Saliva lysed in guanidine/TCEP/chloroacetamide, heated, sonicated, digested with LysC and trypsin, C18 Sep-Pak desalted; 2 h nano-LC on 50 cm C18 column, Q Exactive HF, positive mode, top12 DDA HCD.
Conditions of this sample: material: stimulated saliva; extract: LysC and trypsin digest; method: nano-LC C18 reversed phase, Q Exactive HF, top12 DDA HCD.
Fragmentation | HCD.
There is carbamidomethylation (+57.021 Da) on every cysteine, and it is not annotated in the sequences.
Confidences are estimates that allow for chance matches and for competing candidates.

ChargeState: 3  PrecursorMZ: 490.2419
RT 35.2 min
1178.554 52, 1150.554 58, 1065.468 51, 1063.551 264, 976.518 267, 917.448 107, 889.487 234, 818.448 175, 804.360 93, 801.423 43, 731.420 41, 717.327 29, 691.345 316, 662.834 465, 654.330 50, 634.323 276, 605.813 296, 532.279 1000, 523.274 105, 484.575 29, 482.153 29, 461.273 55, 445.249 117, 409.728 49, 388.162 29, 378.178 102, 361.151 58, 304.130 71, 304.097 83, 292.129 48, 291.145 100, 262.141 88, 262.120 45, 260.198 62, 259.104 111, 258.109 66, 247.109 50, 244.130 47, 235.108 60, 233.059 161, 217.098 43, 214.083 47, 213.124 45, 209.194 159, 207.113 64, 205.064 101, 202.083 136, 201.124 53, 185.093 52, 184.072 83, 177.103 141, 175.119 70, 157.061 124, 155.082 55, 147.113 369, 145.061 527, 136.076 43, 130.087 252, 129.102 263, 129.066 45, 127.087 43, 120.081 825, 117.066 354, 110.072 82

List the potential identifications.
SGGGFSSASNRGGSIK (confidence 99%)

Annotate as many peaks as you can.
- 117.07: a2
- 120.08: imm. F
- 129.10: y1-H2O
- 130.09: y1-NH3
- 145.06: b2
- 147.11: y1
- 184.07: b3-H2O
- 201.12: internal SI
- 202.08: b3
- 207.11: internal FS-CO
- 217.10: internal FS-H2O
- 235.11: internal FS
- 259.10: b4
- 260.20: y2
- 262.12: internal GGF
- 292.13: internal GFS
- 388.16: b5-H2O
- 409.73: y8++
- 445.25: y9++
- 461.27: y5
- 523.27: y11-H2O++
- 532.28: y11++
- 605.81: y12++
- 634.32: y13++
- 662.83: y14++
- 691.35: y15++
- 731.42: y7
- 801.42: y8-NH3
- 818.45: y8
- 889.49: y9
- 976.52: y10
- 1063.55: y11
- 1065.47: b12

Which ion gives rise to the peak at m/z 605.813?
Assignment for m/z 605.813: y12++, i.e. the last 12 residues (FSSASNRGGSIK), charge 2+.

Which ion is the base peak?
The ion y11++ gives the peak at m/z 532.279; it corresponds to the last 11 residues (SSASNRGGSIK), charge 2+.